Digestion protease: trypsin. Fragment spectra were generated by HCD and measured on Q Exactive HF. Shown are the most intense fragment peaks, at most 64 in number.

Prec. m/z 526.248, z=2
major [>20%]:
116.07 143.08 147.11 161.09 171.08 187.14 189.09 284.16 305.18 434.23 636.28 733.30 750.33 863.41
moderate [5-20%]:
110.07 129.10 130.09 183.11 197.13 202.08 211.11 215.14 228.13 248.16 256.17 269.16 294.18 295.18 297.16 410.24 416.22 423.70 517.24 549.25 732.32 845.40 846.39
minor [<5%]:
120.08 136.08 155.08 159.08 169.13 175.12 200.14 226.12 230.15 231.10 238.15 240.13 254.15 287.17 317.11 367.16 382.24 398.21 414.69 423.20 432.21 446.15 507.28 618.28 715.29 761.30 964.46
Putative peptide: STLNSDEGTK
Estimated confidence: high, 99%
Mods: none
Formula: C41H70N12O20
Calculated mass: 1050.4829 Da
Intensity explained: 76%
Peptide ends: one end was not made by the enzyme
Fragment assignments:
129.10,y_1-H2O
130.09,y_1-NH3
147.11,y_1
159.08,internal GT
161.09,a_2
171.08,b_2-H2O
187.14,internal TL-CO
189.09,b_2
197.13,internal TL-H2O
200.14,internal LN-CO
202.08,internal NS
215.14,internal TL
228.13,internal LN
230.15,y_2-H2O
248.16,y_2
284.16,b_3-H2O
287.17,y_3-H2O
305.18,y_3
317.11,internal NSD
367.16,y_7-NH3^2+
398.21,b_4-H2O
416.22,b_4
423.20,y_8-H2O^2+
423.70,y_8-NH3^2+
432.21,y_8^2+
434.23,y_4
446.15,internal NSDE
517.24,parent-H2O^2+
549.25,y_5
618.28,b_6
636.28,y_6
732.32,y_7-H2O
733.30,y_7-NH3
750.33,y_7
845.40,y_8-H2O
846.39,y_8-NH3
863.41,y_8
964.46,y_9